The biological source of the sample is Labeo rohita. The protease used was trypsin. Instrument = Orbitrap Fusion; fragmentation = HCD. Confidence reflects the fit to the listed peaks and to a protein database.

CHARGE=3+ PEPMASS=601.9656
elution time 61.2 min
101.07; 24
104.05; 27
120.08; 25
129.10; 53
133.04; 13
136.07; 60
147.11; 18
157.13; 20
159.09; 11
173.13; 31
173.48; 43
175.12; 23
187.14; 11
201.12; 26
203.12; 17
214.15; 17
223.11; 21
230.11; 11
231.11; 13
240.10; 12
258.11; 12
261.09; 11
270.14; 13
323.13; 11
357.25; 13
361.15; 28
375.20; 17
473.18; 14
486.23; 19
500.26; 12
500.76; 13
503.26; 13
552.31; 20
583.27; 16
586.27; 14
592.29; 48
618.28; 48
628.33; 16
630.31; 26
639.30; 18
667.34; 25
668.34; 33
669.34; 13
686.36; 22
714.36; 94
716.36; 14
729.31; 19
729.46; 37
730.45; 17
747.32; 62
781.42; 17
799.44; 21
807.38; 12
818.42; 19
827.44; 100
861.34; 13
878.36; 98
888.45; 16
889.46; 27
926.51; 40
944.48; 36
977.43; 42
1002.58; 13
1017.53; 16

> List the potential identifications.
KLEDDILVMEDQNNK
Probability correct: 0.99

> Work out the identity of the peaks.
imm. Q: 101.07
imm. M: 104.05
y1-18: 129.10
y1: 147.11
y3: 375.20
internal LEDD: 473.18
b5-18: 583.27
y5: 618.28
a6: 686.36
b6: 714.36
y6-18: 729.31
y6: 747.32
b7: 827.44
y7: 878.36
b8: 926.51
y8: 977.43

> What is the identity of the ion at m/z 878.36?
Peak at m/z 878.36, assigned y7: the last 7 residues (MEDQNNK), charge 1+.